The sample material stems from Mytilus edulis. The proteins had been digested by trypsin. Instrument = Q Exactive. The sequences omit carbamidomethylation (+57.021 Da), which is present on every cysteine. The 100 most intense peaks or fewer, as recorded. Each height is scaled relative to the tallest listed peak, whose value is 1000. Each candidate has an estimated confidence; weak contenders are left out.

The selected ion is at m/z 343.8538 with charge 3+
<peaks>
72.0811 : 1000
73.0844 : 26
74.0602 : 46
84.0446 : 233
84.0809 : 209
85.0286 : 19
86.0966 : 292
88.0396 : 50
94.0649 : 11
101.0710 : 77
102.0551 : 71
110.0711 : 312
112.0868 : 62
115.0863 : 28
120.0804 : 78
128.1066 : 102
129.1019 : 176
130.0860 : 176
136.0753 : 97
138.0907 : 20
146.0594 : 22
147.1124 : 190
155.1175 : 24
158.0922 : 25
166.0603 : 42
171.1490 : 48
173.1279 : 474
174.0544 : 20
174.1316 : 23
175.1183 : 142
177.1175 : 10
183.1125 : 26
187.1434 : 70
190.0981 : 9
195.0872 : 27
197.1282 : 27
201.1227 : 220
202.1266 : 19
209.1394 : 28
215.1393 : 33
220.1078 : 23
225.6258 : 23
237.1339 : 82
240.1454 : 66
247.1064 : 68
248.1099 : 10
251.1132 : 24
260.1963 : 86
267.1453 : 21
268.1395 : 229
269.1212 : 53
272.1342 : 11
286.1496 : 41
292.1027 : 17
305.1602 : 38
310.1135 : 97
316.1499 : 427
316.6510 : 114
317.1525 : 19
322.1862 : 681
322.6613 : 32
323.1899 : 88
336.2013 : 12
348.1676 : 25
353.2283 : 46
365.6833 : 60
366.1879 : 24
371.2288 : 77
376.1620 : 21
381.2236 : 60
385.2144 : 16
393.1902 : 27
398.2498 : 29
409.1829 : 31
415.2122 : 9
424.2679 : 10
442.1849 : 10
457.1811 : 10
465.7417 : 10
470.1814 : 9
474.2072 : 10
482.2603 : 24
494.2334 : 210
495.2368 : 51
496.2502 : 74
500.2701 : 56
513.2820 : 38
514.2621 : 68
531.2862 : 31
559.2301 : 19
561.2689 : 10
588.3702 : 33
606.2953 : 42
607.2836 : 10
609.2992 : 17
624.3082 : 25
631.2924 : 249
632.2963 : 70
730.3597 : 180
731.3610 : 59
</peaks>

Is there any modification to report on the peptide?
No, there is none to report.

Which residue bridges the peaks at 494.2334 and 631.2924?
Subtraction gives 137.0590, which matches the residue mass of histidine (H) (137.0589).

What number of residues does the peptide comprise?
Its length is 9 residues.

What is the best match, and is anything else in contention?
1. VTVVHGDFR (99%)

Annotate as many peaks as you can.
Imm-V = 72.0811; Imm-V isotope = 73.0844; Imm-T = 74.0602; Imm-D = 88.0396; Imm-H = 110.0711; Imm-R-NH3 = 112.0868; Imm-F = 120.0804; y1-NH3 = 158.0922; a2 = 173.1279; a2 isotope = 174.1316; y1 = 175.1183; b2-H2O = 183.1125; int(HG) = 195.0872; b2 = 201.1227; b2 isotope = 202.1266; int(VH-CO) = 209.1394; int(VH) = 237.1339; y2-NH3 = 305.1602; int(HGD) = 310.1135; y5^2+ = 316.1499; y5^2+ isotope = 316.6510; y5^2+ 2nd isotope = 317.1525; y2 = 322.1862; y2 isotope = 323.1899; int(VVH) = 336.2013; y6^2+ = 365.6833; y6^2+ isotope = 366.1879; int(VHGD) = 409.1829; int(HGDF) = 457.1811; y8^2+ = 465.7417; y4 = 494.2334; y4 isotope = 495.2368; y5 = 631.2924; y5 isotope = 632.2963; y6 = 730.3597; y6 isotope = 731.3610

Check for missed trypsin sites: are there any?
Count: 0.

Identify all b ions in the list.
b2.

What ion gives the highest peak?
m/z 72.0811 represents Imm-V, namely the immonium ion of valine.

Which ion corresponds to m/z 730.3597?
What appears at m/z 730.3597 is y6, namely the last 6 residues (VHGDFR), charge 1+.